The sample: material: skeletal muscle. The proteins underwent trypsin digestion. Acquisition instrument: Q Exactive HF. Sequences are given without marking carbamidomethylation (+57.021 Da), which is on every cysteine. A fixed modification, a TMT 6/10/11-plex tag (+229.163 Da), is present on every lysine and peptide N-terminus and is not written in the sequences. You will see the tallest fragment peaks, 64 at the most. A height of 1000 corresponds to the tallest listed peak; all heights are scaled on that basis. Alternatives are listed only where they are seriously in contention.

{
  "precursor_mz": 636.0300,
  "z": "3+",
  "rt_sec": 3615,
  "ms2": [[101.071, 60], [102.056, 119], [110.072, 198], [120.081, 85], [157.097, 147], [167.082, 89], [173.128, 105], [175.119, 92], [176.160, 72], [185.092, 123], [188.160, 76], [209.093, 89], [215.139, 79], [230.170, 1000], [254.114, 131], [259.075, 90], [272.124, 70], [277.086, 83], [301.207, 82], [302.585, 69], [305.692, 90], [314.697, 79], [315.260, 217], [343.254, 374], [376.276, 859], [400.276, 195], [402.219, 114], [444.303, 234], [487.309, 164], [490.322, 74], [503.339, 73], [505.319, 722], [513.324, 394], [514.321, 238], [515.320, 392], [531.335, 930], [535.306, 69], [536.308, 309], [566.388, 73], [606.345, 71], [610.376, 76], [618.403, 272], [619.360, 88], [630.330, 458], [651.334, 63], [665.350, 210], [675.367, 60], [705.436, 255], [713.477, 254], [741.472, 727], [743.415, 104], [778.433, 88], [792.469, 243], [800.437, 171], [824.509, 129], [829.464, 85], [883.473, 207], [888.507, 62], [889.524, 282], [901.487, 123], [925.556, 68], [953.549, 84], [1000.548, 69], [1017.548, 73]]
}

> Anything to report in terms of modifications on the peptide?
Yes. Modification entry: oxidation on M6.

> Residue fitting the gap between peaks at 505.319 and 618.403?
The spacing comes out at 113.084. That corresponds to leucine or isoleucine (L/I), residue mass 113.084.

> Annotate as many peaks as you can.
376.28 (y1 +K) | 505.32 (y2 +E) | 618.40 (y3 +I) | 705.44 (y4 +S) | 792.47 (y5 +S) | 889.52 (y6 +P) | 343.25 (b1 +I) | 444.30 (b2 +T) | 531.34 (b3 +S) | 741.47 (b5 +PL) | 888.51 (b6 +M[+15.9949]) | 1017.55 (b7 +E) | 487.31 (y2-H2O) | 1000.55 (y7-H2O) | 513.32 (b3-H2O) | 610.38 (b4-H2O) | 824.51 (b6-CH4SO) | 953.55 (b7-CH4SO) | 315.26 (a1) | 503.34 (a3) | 713.48 (a5) | 157.10 (internal SP-CO) | 167.08 (internal SP-H2O) | 185.09 (internal SP) | 254.11 (internal PSS-H2O) | 259.08 (internal M[+15.9949]E-H2O) | 272.12 (internal PSS) | 277.09 (internal M[+15.9949]E) | 102.06 (imm(E)) | 230.17 (tag ion)

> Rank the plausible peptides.
ITSPLM[+15.9949]EPSSIEK - 99%

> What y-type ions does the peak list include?
y1, y2, y3, y4, y5 and y6.